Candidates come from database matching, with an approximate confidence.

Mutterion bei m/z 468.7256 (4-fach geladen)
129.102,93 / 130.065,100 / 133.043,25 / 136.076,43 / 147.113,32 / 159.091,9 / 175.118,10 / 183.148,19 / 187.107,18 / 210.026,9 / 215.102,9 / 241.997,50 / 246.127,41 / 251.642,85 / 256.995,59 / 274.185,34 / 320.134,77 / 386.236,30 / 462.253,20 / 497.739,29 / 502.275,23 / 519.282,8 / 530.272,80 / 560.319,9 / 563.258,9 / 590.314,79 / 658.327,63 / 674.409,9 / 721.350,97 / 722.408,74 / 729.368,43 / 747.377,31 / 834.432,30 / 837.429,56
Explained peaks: {"147.113": "y1+ +K", "519.282": "y4+ +DEK", "590.314": "y5+ +A", "721.350": "y6+ +M", "834.432": "y7+ +L", "497.739": "y8++ +C[Carbamidomethyl]", "563.258": "y9++ +M", "747.377": "b8+", "129.102": "y1-H2O+", "386.236": "y3-H2O+", "320.134": "b3-H2O+", "530.272": "b5-H2O+", "658.327": "b7-H2O+", "729.368": "b8-H2O+", "133.043": "immonium C(cam)"}
Peptide matches:
  EAHPLAGAMC[Carbamidomethyl]LMADEKK - 90%
Formula: C78H130N22O25S3; Monoisotopic mass: 1870.8740 Da; Precursor error: -0.4 ppm; Explained intensity: 52%; From protein: Uncharacterized protein (PP_1958, Q88LH4); Position in protein: 115-131; Species: Pseudomonas putida; Measured neutral mass: 1870.873 Da; Stretches of unproven order: E1-A8, D14-K16

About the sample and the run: Sample origin: Pseudomonas putida KT2440. Proteins were proteolysed with trypsin. Analysis was carried out on LTQ Orbitrap XL.